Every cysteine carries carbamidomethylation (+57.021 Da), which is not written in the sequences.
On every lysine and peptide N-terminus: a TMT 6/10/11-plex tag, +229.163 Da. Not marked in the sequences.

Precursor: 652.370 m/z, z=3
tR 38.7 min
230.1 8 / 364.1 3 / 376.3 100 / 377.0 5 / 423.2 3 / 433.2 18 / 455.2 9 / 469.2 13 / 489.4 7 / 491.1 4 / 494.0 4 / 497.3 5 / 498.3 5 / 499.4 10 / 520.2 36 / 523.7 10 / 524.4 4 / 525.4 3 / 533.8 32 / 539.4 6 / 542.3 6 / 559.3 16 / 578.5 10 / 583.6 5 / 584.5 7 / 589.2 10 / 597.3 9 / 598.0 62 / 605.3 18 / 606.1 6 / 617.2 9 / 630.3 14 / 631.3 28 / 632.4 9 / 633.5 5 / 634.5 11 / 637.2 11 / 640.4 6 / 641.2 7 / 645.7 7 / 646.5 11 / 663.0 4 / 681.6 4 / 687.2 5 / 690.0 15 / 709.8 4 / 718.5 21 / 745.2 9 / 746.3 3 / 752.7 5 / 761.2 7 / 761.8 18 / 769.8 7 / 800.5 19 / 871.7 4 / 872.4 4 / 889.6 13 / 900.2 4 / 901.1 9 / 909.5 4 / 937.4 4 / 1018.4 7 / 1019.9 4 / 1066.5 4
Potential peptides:
#1 ITDQLHEQLQSGK	confident, 99%
Modified residues: only the fixed ones
Matched intensity: 60%
Bonds covered: 8 of 12
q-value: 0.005
Source protein: Coiled-coil domain-containing protein 186 (Ccdc186, Q8C9S4)
Residues: 561-573
Measured neutral mass: 1954.088 Da
Peak identities:
230.1 8 [unassigned] / 364.1 3 [unassigned] / 376.3 100 [y1] / 377.0 5 [unassigned] / 423.2 3 [unassigned] / 433.2 18 [y2] / 455.2 9 [unassigned] / 469.2 13 [b6++] / 489.4 7 [unassigned] / 491.1 4 [unassigned] / 494.0 4 [unassigned] / 497.3 5 [unassigned] / 498.3 5 [unassigned] / 499.4 10 [unassigned] / 520.2 36 [y3] / 523.7 10 [unassigned] / 524.4 4 [unassigned] / 525.4 3 [unassigned] / 533.8 32 [b7++] / 539.4 6 [unassigned] / 542.3 6 [unassigned] / 559.3 16 [b3] / 578.5 10 [y8++] / 583.6 5 [unassigned] / 584.5 7 [unassigned] / 589.2 10 [unassigned] / 597.3 9 [unassigned] / 598.0 62 [b8++] / 605.3 18 [unassigned] / 606.1 6 [unassigned] / 617.2 9 [unassigned] / 630.3 14 [y4-H2O] / 631.3 28 [y4-NH3] / 632.4 9 [y4-NH3 isotope] / 633.5 5 [unassigned] / 634.5 11 [unassigned] / 637.2 11 [unassigned] / 640.4 6 [unassigned] / 641.2 7 [unassigned] / 645.7 7 [unassigned] / 646.5 11 [prec-H2O+++] / 663.0 4 [unassigned] / 681.6 4 [unassigned] / 687.2 5 [unassigned] / 690.0 15 [y10-H2O++] / 709.8 4 [unassigned] / 718.5 21 [b10++] / 745.2 9 [unassigned] / 746.3 3 [unassigned] / 752.7 5 [unassigned] / 761.2 7 [unassigned] / 761.8 18 [b11++] / 769.8 7 [unassigned] / 800.5 19 [b5] / 871.7 4 [unassigned] / 872.4 4 [unassigned] / 889.6 13 [y6] / 900.2 4 [unassigned] / 901.1 9 [unassigned] / 909.5 4 [unassigned] / 937.4 4 [b6] / 1018.4 7 [unassigned] / 1019.9 4 [unassigned] / 1066.5 4 [b7]

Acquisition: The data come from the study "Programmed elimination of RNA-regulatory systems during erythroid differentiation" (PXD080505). Organisms in this study: Homo sapiens and Mus musculus. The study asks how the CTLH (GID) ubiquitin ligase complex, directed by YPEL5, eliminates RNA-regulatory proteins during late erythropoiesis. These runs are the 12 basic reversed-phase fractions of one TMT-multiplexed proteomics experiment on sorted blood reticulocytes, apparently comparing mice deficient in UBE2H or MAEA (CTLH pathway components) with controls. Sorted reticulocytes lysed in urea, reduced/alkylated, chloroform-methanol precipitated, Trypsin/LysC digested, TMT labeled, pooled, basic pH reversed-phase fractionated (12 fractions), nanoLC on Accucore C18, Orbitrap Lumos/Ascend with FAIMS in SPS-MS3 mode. Recorded for this sample: material: sorted blood reticulocytes; method: TMT multiplexed, SPS-MS3 with FAIMS; fraction: BPRP fraction 06. Cleavage enzyme: trypsin. The data were collected using CID fragmentation. The fragment scans are low resolution (about ±0.5 m/z).